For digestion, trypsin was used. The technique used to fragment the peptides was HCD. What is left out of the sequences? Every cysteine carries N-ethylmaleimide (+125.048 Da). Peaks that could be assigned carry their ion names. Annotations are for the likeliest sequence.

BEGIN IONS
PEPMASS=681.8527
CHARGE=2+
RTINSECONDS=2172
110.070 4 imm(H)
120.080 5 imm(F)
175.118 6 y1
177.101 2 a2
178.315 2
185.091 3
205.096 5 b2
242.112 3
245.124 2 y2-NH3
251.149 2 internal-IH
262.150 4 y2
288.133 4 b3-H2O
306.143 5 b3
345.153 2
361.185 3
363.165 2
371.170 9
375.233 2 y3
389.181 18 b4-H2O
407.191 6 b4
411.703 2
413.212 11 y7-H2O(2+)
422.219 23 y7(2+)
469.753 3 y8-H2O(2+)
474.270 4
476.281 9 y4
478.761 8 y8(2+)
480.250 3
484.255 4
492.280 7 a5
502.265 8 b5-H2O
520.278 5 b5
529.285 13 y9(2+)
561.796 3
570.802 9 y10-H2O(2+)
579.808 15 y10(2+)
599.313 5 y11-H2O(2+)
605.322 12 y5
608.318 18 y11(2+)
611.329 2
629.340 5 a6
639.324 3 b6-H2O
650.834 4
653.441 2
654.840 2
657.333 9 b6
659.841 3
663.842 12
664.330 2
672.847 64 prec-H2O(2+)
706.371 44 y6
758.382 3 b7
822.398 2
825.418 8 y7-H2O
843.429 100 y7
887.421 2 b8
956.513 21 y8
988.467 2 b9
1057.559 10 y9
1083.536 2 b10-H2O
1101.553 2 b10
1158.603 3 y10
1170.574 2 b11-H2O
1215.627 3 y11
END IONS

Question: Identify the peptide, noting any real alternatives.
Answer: FGTTIHTETISR
Chance of being right: 99%

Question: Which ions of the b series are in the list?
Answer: b2, b3, b4, b5, b6, b7, b8, b9 and b10.

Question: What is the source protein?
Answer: Thioredoxin reductase (AAT19DRAFT_9688, A0A2T0A2V4, Rhodotorula toruloides), residues 163 to 174; number of other genes with the same peptide: 2.

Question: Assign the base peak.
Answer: That's y7 at m/z 843.429, in other words the last 7 residues (HTETISR), charge 1+.

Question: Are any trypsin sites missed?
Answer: Count: 0.